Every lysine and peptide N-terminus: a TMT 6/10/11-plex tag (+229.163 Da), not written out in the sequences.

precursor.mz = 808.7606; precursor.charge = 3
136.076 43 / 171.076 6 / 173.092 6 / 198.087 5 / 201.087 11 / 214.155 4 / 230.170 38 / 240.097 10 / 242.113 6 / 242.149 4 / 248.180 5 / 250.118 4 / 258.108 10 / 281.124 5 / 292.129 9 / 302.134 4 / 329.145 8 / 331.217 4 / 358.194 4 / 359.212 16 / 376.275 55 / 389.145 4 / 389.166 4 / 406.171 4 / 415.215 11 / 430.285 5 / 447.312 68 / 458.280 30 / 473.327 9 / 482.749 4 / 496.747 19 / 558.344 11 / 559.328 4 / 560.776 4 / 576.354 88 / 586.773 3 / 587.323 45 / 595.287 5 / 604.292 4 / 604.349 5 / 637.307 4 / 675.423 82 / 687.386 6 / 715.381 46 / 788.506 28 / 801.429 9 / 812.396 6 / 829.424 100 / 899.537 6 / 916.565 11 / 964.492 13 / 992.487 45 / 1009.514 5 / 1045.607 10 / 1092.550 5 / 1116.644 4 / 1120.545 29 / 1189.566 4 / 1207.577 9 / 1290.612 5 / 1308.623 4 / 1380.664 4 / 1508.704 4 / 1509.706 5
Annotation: y1 +K = 376.275; y2 +A = 447.312; y3 +E = 576.354; y4 +V = 675.423; y5 +L = 788.506; y6 +Q = 916.565; y7 +E = 1045.607; y8 +A = 1116.644; b1 +E = 359.212; b2 +V = 458.280; b3 +E = 587.323; b4 +Q = 715.381; b5 +N = 829.424; b6 +Y = 992.487; b7 +Q = 1120.545; b8 +S = 1207.577; b9 +T = 1308.623; b11 +AE = 1508.704; y3-H2O = 558.344; y6-NH3 = 899.537; b5-NH3 = 812.396; b8-H2O = 1189.566; b9-H2O = 1290.612; a1 = 331.217; a2 = 430.285; a3 = 559.328; a4 = 687.386; a5 = 801.429; a6 = 964.492; a7 = 1092.550; internal-TA = 173.092; internal-AE = 201.087; internal-QL-CO = 214.155; internal-EQ-H2O = 240.097; internal-QL = 242.149; internal-EQ = 258.108; internal-YQ = 292.129; internal-TAE = 302.134; internal-AEQ = 329.145; internal-STAE = 389.166; internal-QNY = 406.171; immonium Y = 136.076; whole tag = 230.170; b11 isotope = 1509.706
Best hit: EVEQNYQSTAEQLVEAK (prob. 0.99)
Elemental formula: C99[13C]8H172N24[15N]2O37 | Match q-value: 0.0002 | Protein match: Sarcomere length short, isoform B (sals, Q9VGN4) | Location: 633-649 | Protein's organism: Drosophila melanogaster | Precursor neutral mass: 2423.260 Da | Residues whose order the peaks leave open: none

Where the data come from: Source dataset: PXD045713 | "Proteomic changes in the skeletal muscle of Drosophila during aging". Sample organism: Drosophila melanogaster. Recorded for this sample: run type: fraction series; strain: w1118; material: thorax (skeletal muscle), male; mixed conditions: age 1 week and 8 weeks; fraction: 1. Proteins were cut into peptides with trypsin. The peptide ions were fragmented by HCD; the mass spectrometer was Orbitrap Fusion.